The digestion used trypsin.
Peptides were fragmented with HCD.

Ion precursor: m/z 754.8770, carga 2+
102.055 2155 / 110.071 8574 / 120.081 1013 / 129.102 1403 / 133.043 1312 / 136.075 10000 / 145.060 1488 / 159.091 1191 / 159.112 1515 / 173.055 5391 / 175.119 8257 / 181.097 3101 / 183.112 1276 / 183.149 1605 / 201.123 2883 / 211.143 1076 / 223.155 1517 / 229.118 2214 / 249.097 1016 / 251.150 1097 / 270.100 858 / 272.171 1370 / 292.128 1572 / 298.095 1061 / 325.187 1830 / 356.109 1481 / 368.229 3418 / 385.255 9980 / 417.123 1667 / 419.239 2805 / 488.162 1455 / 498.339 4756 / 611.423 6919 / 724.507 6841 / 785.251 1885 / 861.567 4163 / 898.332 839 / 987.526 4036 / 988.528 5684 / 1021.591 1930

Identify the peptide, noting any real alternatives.
(carb)-EEDAC(cam)HLIIPLR, probability 99%

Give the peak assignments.
385.26 is y3, 110.07 is immonium H, 175.12 is y1, 611.42 is y5, 724.51 is y6, 173.06 is b1, 498.34 is y4, 861.57 is y7, 368.23 is y3-NH3, 102.06 is immonium E, 1021.59 is y8, 785.25 is b6, 417.12 is b3, 183.15 is int(IP-CO), 223.16 is int(HL-CO), 145.06 is a1, 488.16 is b4, 133.04 is immonium C(cam), 251.15 is int(HL), 211.14 is int(IP), 298.10 is int(C(cam)H), 270.10 is int(C(cam)H-CO), 898.33 is b7